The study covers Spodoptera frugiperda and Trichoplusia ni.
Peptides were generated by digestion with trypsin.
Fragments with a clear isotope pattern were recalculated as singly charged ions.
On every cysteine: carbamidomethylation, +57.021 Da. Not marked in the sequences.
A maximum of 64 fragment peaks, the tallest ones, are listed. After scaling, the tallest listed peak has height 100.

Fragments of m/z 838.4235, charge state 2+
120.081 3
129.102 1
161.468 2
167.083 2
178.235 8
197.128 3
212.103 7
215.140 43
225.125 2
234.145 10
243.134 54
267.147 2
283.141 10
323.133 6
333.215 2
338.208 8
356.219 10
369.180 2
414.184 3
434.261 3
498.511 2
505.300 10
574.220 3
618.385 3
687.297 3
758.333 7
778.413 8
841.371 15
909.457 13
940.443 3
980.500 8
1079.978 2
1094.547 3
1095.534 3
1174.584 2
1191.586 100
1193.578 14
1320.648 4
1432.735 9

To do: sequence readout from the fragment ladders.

Precursor m/z 838.4235 at 2+ works out to 1674.832 Da neutral mass.

For the y series, read from the C-terminus and start from water plus a proton (19.018):
y2 234.145: +215.127 = a gap (could be K + S, in either order)
y3 333.215: +99.070 = V
y4 434.261: +101.046 = T
y5 505.300: +71.039 = A
y6 618.385: +113.085 = L/I
y7 778.413: +160.028 = C(+57.02)
y8 909.457: +131.044 = M
y9 980.500: +71.043 = A
y10 1094.547: +114.047 = N
y11 1191.586: +97.039 = P
y12 1320.648: +129.062 = E
MH+ minus the last y ion: 355.19 = a stretch that the mass alone does not identify

Here is the b series, read from the N-terminus and starting from a proton (1.007):
b2 243.134: +242.127 = a gap (could be E + L/I, or K + N, in either order)
b3 356.219: +113.085 = L/I

Putting the steps together: (242.127 Da)LEPNAMCLATV(215.127 Da). This is not a full sequence. Read L as L or I.

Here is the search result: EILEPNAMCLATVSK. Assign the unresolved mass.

The gap of 242.127 is EI, calculated 242.127.
The gap of 215.127 is SK, calculated 215.127.
Calculated mass 1674.832 Da; observed 1674.832 Da.

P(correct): 99%
Peak identities: y1-H2O+ = 129.102 | int PN = 212.103 | a2+ = 215.140 | b2-H2O+ = 225.125 | y2+ = 234.145 | b2+ = 243.134 | int PNA = 283.141 | y3+ = 333.215 | b3-H2O+ = 338.208 | b3+ = 356.219 | int PNAM = 414.184 | y4+ = 434.261 | y5+ = 505.300 | y6+ = 618.385 | int PNAMCL = 687.297 | y7+ = 778.413 | y8+ = 909.457 | y9+ = 980.500 | y10+ = 1094.547 | y11+ = 1191.586 | y12+ = 1320.648